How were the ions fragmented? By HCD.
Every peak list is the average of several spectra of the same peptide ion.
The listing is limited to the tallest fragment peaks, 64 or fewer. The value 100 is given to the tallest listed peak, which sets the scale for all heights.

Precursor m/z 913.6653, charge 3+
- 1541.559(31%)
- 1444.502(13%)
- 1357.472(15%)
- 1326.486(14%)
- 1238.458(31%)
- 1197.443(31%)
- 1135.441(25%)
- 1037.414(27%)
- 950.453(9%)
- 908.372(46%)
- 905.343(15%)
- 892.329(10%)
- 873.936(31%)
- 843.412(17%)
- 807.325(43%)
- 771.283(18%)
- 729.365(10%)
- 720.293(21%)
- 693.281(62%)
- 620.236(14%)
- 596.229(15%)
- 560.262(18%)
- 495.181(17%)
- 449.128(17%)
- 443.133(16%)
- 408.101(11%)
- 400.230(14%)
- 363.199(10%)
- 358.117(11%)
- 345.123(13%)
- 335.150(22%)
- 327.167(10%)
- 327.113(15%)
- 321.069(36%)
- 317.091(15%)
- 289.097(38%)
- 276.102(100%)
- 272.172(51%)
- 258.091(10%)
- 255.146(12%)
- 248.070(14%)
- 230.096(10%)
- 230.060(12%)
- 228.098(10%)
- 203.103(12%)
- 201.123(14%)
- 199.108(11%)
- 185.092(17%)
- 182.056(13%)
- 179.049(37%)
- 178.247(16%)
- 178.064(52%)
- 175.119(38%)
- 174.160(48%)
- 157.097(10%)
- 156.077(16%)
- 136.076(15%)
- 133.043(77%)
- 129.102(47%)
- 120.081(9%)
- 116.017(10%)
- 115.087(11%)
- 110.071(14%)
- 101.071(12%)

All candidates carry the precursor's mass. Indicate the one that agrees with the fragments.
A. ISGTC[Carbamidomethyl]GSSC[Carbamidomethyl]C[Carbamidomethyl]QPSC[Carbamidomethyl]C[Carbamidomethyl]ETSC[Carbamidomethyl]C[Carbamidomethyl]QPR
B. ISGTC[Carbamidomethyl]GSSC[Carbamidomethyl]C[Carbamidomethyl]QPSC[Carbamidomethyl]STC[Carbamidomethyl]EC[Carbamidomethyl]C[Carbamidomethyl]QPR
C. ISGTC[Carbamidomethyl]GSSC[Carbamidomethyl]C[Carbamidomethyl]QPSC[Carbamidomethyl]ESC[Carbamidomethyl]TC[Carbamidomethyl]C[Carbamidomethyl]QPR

Option A. The b and y ions that match come to 14 for A, 11 for B and 11 for C.

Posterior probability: 0.99
Assignments: 101.071 -> imm. Q, 133.043 -> imm. C(cam), 175.119 -> y1, 201.123 -> b2, 255.146 -> y2-NH3, 272.172 -> y2, 327.113 -> int PSC[Carbamidomethyl]-H2O, 345.123 -> int PSC[Carbamidomethyl], 400.230 -> y3, 408.101 -> int SC[Carbamidomethyl]C[Carbamidomethyl], 449.128 -> int C[Carbamidomethyl]C[Carbamidomethyl]Q, 560.262 -> y4, 720.293 -> y5, 771.283 -> y12 2+, 807.325 -> y6, 892.329 -> b9-H2O, 908.372 -> y7, 1037.414 -> y8, 1197.443 -> y9, 1357.472 -> y10, 1444.502 -> y11, 1541.559 -> y12